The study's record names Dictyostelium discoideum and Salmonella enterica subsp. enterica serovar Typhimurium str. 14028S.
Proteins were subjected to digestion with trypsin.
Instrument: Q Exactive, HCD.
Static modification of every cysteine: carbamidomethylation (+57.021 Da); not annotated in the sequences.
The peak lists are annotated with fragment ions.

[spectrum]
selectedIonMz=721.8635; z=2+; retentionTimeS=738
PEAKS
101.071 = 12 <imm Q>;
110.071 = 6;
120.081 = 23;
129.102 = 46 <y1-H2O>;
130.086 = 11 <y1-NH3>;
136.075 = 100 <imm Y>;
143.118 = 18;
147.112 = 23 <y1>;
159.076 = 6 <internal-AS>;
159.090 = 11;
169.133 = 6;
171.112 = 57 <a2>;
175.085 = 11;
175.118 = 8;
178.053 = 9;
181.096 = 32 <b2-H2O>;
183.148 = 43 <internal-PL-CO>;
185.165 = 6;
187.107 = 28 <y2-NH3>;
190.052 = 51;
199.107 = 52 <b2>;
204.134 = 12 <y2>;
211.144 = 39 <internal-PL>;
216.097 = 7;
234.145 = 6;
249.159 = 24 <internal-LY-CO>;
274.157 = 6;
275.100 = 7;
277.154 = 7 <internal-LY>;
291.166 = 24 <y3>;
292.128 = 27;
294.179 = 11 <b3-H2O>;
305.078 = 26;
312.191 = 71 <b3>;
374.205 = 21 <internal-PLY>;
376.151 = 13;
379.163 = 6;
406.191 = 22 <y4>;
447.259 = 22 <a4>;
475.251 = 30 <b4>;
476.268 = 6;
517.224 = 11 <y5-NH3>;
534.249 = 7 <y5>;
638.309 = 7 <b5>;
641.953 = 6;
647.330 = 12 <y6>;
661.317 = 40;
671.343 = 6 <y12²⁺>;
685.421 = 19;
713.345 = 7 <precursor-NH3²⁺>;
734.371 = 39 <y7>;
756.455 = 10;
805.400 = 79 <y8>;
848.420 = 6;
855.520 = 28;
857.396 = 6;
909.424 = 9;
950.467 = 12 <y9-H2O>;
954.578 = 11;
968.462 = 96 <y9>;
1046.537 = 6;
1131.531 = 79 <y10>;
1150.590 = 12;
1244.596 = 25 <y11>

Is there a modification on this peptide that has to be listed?
Negative.

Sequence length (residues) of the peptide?
Residues: 13.

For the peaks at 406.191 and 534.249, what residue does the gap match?
The distance between the peaks is 128.058, which fits the residue mass of glutamine (Q), 128.059.

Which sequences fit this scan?
TPLYYASLQDSGK
Estimated confidence: near certain
Not ruled out: none found